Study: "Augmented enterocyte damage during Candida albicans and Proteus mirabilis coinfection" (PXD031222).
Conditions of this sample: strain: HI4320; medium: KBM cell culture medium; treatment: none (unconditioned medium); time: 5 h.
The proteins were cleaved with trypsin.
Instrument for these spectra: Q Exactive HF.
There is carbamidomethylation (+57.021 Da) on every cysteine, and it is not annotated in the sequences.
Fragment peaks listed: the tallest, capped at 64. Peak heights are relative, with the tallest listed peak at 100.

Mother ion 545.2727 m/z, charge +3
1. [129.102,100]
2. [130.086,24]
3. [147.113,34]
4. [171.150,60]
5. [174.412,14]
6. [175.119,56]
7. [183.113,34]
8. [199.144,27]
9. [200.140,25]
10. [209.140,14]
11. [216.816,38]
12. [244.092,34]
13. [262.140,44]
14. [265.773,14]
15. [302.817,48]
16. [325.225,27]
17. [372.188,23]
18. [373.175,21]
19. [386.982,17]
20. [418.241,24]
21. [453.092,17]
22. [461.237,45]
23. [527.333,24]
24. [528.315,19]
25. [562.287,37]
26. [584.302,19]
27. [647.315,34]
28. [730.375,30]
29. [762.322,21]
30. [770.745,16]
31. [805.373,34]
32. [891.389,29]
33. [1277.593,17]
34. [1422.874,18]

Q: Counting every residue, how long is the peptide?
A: 15 residues in total.

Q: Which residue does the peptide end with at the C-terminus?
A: K (lysine).

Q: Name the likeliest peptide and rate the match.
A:
1. AKETATQVNETAQDK - confident

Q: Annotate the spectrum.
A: 147.113 [y1]; 262.140 [y2]; 461.237 [y4]; 562.287 [y5]; 805.373 [y7]; 200.140 [b2]; 730.375 [b7]; 129.102 [y1-H2O]; 130.086 [y1-NH3]; 372.188 [y3-H2O]; 373.175 [y3-NH3]; 183.113 [b2-NH3]; 584.302 [b6-H2O]

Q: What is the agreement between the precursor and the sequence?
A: The expected m/z is 545.2724, making the error +0.5 ppm.

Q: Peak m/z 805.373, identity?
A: The signal at m/z 805.373 is annotated y7: the last 7 residues (NETAQDK), charge 1+.